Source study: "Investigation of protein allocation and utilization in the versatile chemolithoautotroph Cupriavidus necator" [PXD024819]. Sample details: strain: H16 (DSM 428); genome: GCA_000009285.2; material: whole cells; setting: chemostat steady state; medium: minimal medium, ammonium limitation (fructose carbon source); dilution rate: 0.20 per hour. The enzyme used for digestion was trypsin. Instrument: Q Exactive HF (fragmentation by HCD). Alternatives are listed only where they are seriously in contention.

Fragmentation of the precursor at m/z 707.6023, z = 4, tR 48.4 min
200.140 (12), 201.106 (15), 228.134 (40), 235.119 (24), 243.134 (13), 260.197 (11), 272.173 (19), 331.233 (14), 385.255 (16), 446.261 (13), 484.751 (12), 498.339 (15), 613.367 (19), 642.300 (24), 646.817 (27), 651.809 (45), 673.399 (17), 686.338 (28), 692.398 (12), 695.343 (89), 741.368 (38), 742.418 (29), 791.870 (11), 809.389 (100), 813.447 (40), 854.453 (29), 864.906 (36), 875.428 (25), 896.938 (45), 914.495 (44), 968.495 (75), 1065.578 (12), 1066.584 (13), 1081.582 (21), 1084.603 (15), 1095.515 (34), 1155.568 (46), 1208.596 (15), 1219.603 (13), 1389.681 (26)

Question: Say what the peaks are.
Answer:
mz,ion
809.389,y15^2
695.343,y13^2
968.495,b9
1155.568,y11
228.134,int(LN)
741.368,b7
864.906,y16-H2O^2
854.453,b8
686.338,y13-H2O^2
646.817,y12^2
1389.681,y13
235.119,int(PH)
642.300,b6
1081.582,b10
331.233,y3
446.261,y4
243.134,int(LE)
692.398,y6
484.751,b9^2
200.140,int(LN-CO)
260.197,y2

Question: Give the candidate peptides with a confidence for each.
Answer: GQYGHVVLNLEPMPHGGGYEFVDAIK (confidence 0.99)

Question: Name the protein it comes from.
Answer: Elongation factor G (fusA, Q0K4Z4), residues 511 to 536.

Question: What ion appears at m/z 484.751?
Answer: You are looking at b9^2 at m/z 484.751, which corresponds to the first 9 residues (GQYGHVVLN), charge 2+.

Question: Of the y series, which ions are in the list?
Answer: y2, y3, y4, y6, y11, y12, y13 and y15.

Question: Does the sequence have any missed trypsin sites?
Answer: No missed sites.